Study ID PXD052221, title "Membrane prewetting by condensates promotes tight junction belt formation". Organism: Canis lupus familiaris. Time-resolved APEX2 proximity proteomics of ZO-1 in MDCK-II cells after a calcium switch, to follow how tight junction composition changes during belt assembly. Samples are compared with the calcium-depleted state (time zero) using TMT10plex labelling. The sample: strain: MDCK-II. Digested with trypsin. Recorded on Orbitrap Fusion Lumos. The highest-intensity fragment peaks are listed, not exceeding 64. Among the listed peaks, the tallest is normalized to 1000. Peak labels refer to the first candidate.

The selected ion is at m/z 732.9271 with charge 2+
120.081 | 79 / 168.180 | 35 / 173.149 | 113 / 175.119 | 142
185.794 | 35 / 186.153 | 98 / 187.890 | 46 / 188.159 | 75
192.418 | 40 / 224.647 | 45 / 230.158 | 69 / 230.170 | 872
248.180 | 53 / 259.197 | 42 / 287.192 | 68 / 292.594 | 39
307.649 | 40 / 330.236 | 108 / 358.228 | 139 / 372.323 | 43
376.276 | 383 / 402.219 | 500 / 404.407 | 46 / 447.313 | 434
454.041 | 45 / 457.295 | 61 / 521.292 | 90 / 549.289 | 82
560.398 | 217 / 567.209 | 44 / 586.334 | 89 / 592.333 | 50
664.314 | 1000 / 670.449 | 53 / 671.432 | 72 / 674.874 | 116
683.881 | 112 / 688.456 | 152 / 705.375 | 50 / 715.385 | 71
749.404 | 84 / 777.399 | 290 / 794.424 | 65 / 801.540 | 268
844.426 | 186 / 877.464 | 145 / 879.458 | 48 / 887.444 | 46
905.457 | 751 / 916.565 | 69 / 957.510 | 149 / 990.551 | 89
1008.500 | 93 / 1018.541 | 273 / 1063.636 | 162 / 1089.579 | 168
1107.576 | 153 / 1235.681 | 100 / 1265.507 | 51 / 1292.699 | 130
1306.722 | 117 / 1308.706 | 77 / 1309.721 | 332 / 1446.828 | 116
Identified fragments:
376.276  y1
447.313  y2
560.398  y3
688.456  y4
801.540  y5
916.565  y6
1063.636  y7
287.192  b1
402.219  b2
549.289  b3
664.314  b4
777.399  b5
905.457  b6
1018.541  b7
1089.579  b8
670.449  y4-H2O
671.432  y4-NH3
887.444  b6-H2O
259.197  a1
521.292  a3
749.404  a5
877.464  a6
990.551  a7
120.081  Imm-F
230.170  tag ion
Proposed sequence: (+229.16)-GDFDLQIAK(+229.16)
Probability correct: 99%
Theoretical neutral mass: 1463.8390 Da
Matched intensity: 65%
Bonds covered: 8 of 8
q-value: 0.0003
Organism: Canis lupus
Order not fixed by the main ion series: none